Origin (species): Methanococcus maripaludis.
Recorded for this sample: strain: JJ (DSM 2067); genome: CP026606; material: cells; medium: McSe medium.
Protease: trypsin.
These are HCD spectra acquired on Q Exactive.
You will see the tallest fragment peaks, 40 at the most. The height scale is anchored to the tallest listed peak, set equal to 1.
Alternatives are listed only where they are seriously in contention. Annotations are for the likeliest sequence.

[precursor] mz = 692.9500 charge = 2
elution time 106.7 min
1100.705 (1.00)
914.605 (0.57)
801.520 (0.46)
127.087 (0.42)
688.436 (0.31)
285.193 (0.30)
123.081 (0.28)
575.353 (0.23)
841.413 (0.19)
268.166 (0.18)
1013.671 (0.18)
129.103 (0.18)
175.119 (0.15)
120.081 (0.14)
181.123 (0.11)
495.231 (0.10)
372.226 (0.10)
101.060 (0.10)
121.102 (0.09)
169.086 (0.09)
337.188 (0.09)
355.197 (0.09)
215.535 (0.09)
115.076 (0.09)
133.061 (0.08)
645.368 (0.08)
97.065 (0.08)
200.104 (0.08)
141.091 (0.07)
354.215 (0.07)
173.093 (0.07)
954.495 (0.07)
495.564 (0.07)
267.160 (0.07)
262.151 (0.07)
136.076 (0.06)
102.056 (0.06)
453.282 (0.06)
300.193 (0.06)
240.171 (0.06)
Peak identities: y1 at 175.119 | y2 at 262.151 | y5 at 575.353 | y6 at 688.436 | y7 at 801.520 | y8 at 914.605 | y9 at 1013.671 | y10 at 1100.705 | b2 at 285.193 | b3 at 372.226 | b2-NH3 at 268.166 | b3-H2O at 354.215 | b3-NH3 at 355.197 | b4-H2O at 453.282 | internal SVI at 300.193
Proposed sequence: LK[Carbamyl]SVILLSLISR - very likely, 85% or [Carbamyl]-LKSVILLSLISR - long shot, 5%
The fragments leave the site open.
Mass error: +3.0 ppm
Intensity explained: 58%
Bonds covered: 8 of 11
Neutral mass: 1383.885 Da
Residues whose order the peaks leave open: L1-K2, S8-I10